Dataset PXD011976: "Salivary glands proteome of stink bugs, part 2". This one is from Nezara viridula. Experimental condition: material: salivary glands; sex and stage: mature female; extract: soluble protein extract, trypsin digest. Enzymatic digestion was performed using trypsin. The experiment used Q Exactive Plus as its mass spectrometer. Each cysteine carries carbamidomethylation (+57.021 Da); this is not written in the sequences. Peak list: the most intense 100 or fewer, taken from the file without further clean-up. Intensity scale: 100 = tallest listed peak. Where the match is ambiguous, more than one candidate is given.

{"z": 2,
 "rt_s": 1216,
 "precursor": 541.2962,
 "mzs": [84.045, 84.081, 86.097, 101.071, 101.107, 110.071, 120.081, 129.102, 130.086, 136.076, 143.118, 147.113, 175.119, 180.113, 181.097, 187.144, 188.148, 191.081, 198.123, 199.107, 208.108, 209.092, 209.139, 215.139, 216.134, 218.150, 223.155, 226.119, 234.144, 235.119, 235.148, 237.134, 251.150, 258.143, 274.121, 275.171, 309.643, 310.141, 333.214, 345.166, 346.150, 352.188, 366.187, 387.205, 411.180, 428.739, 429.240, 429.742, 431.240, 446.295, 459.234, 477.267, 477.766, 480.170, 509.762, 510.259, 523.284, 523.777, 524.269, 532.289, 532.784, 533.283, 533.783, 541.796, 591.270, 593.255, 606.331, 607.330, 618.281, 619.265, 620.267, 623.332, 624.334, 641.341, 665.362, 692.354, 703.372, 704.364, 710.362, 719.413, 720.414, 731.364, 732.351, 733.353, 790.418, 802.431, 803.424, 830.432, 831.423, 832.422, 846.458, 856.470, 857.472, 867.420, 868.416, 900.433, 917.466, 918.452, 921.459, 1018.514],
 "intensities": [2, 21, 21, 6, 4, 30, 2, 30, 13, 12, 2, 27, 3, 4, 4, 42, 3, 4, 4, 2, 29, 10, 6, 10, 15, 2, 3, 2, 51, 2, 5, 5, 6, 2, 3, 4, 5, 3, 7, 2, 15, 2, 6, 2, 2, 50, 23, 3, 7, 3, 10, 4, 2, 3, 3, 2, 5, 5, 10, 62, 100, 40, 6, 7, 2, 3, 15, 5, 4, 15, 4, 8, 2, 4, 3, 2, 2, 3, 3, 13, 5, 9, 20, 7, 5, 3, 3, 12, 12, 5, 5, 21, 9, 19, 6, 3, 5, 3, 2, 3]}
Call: QPHLCLVSK (0.99)
Mass error: +2.6 ppm
Protein match: Small ribosomal subunit protein uS17 (NEZAVI_LOCUS770, A0A9P0E3H3)
Observed mass: 1080.578 Da
Residues the ladder does not order: none
Annotated peaks:
84.05 imm Q-NH3
84.08 imm K-NH3
86.10 imm L/I
101.07 a1
101.11 imm K
110.07 imm H
129.10 y1-H2O
130.09 y1-NH3
147.11 y1
198.12 a2
208.11 b2-H2O
209.09 b2-NH3
215.14 y4-NH3 2+
216.13 y2-H2O
223.16 int. HL-CO
226.12 b2
234.14 y2
235.12 int. PH
235.15 y2 13C
251.15 int. HL
274.12 int. LC
309.64 b5-H2O 2+
310.14 b5-NH3 2+
333.21 y3
345.17 b3-H2O
346.15 b3-NH3
366.19 b6-H2O 2+
387.21 int. LCL
411.18 int. HLC
428.74 y7 2+
429.24 y7 2+ 13C
429.74 y7 2+ 13C2
446.30 y4
459.23 b4-NH3
477.27 y8 2+
477.77 y8 2+ 13C
532.29 p-H2O 2+
532.78 p-NH3 2+
533.28 p-NH3 2+ 13C
533.78 p-NH3 2+ 13C2
606.33 y5
607.33 y5 13C
618.28 b5-H2O
619.27 b5-NH3
620.27 b5-NH3 13C
719.41 y6
720.41 y6 13C
731.36 b6-H2O
732.35 b6-NH3
733.35 b6-NH3 13C
830.43 b7-H2O
831.42 b7-NH3
832.42 b7-NH3 13C
856.47 y7
857.47 y7 13C
917.47 b8-H2O
918.45 b8-NH3